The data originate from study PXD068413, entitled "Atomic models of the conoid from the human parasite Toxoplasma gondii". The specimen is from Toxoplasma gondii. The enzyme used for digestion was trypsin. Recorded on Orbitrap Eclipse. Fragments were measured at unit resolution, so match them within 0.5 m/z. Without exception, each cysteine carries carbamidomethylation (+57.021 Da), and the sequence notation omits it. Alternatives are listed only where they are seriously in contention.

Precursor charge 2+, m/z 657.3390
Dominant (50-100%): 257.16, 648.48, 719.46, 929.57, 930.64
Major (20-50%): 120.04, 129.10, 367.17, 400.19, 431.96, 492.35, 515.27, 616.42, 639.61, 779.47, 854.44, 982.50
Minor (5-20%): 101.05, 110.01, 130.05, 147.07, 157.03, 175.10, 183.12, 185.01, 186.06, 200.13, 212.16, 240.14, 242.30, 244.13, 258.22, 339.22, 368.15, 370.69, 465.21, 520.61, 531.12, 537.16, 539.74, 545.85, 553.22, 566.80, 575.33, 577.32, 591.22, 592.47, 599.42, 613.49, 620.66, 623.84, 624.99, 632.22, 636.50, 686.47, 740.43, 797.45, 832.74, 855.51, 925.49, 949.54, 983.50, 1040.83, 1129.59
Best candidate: QGAQPLGAVDETK [98%]
Modifications: none | Cleavages seen: 6 of 12 | Protein match: Splicing factor, CC1 family protein (TGME49_312530, A0A125YMG0) | Species: Toxoplasma gondii | Precursor neutral mass: 1312.663 Da | Order not fixed by the main ion series: Q1-A3, P5-L6, G7-A8, D10-T12
Identified fragments:
mz,ion
147.07,y1
492.35,y4
591.22,y5
719.46,y7
929.57,y9
257.16,b3
129.10,y1-H2O
240.14,b3-NH3
367.17,b4-H2O
465.21,b5-NH3
577.32,b6-H2O
101.05,a1
648.48,parent-H2O^2
930.64,y9 iso1